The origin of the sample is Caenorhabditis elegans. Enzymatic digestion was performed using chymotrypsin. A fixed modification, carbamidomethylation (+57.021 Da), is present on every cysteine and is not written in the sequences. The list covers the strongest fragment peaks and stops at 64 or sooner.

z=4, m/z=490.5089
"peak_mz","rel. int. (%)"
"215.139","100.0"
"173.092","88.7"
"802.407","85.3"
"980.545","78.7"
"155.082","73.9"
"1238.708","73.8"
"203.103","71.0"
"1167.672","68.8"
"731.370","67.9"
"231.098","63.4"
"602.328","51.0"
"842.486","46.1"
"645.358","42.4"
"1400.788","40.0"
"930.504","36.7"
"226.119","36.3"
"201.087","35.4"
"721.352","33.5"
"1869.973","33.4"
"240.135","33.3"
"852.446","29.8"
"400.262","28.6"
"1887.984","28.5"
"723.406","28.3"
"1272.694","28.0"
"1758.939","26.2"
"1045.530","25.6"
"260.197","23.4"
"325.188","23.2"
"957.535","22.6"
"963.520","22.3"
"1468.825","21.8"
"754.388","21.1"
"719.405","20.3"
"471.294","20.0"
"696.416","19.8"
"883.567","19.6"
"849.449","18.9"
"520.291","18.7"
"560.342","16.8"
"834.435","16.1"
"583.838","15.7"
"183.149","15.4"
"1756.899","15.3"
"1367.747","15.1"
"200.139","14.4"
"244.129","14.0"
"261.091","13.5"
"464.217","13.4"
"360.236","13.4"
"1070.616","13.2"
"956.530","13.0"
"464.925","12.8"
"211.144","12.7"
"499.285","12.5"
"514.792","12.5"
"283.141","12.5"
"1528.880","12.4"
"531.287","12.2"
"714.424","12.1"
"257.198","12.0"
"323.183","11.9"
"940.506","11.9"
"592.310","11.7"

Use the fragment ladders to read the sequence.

For precursor m/z 490.5089 and charge 4+: neutral mass 1958.006 Da.

From the C-terminus, the y series, with water plus one proton (19.018) as its origin:
y? 531.287: +512.269 = residues left unassigned
y? 602.328: +71.041 = A
y? 731.370: +129.042 = E
y? 802.407: +71.037 = A
y? 930.504: +128.097 = K
y? 1045.530: +115.026 = D
y? 1272.694: +227.164 = a gap that may be K + V (this step gives no order)
y? 1400.788: +128.094 = K
y? 1528.880: +128.092 = K
y? 1758.939: +230.059 = tentatively D + D
y? 1887.984: +129.045 = E
Interval from the last y ion to the full peptide (MH+): 71.03 = A

Partial sequence: AE[230.059 Da]KK[227.164 Da]DKAEA[512.269 Da].

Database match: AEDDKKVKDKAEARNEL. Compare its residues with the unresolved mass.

- DD: calculated 230.054, observed 230.059
- VK: calculated 227.163, observed 227.164
- RNEL: calculated 512.271, observed 512.269
Whole peptide: calculated 1958.007 Da, measured 1958.006.

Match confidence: 0.99
Ions assigned: 173.092 [a2], 802.407 [y7], 731.370 [y6], 602.328 [y5], 1400.788 [y12], 930.504 [y8], 201.087 [b2], 1869.973 [y16-H2O], 1887.984 [y16], 1272.694 [y11], 1758.939 [y15], 1045.530 [y9], 471.294 [int DKKV], 1528.880 [y13], 531.287 [y4]